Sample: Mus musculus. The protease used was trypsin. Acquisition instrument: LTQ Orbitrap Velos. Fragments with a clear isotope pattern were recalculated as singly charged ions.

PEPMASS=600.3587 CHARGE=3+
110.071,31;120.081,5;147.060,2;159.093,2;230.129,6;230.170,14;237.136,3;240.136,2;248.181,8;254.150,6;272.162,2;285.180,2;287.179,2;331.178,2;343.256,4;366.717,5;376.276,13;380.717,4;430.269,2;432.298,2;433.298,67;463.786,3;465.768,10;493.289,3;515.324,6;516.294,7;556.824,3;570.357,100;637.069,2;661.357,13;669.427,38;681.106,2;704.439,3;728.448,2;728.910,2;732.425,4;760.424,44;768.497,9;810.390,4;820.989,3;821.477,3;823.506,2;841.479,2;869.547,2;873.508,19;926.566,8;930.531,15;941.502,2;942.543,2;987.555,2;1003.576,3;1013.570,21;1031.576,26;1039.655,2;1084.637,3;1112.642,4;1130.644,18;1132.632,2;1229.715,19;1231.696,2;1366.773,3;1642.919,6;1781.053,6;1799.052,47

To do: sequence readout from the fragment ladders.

The neutral mass of the precursor (m/z 600.3587, 3+) is 1798.054 Da.

y series | from C-terminus | start H2O + H+ (19.018):
y1 376.276: +357.258 = K(+229.16)
y2 433.298: +57.022 = G
y3 570.357: +137.059 = H
y4 669.427: +99.070 = V
y5 768.497: +99.070 = V
y6 869.547: +101.050 = T
y7 926.566: +57.019 = G
y8 1039.655: +113.089 = L/I
What remains between the final y ion and the whole peptide (MH+)? 759.41 = residues left unassigned

The b ladder begins at 1.007 (a proton) and is read from the N-terminus:
b1 343.256: +342.249 = L/I with the terminal +229.16
b(n) 661.357: +318.101 = residues left unassigned
b(n) 760.424: +99.067 = V
b(n) 873.508: +113.084 = L/I
b(n) 930.531: +57.023 = G
b(n) 1031.576: +101.045 = T
b(n) 1130.644: +99.068 = V
b(n) 1229.715: +99.071 = V
b(n) 1366.773: +137.058 = H
What remains between the final b ion and the whole peptide (MH+, less water)? 414.28 = perhaps G + K(+229.16) (order unknown)

Sequence with mass gaps: [TMT6plex]-L[318.101 Da]VLGTVVHGK[TMT6plex]. L = Leu or Ile.

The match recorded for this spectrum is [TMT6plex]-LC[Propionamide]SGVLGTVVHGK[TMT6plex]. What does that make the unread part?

Gap 318.101 -> C[Propionamide]SG (318.100)
The peptide's calculated mass is 1798.054 Da.

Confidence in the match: 99%
What each peak is:
y1	376.28
y2	433.30
y3	570.36
y4	669.43
y5	768.50
y6	869.55
y7	926.57
y7²⁺	463.79
y8	1039.66
y12²⁺	728.91
b1	343.26
b4	661.36
b5	760.42
b6	873.51
b7	930.53
b8	1031.58
b9	1130.64
b10	1229.72
b11	1366.77
b8-H2O	1013.57
b9-H2O	1112.64
a5	732.43
int(VH)	237.14
int(LGT-H2O)	254.15
int(LGT)	272.16
imm. H	110.07
tag ion	230.17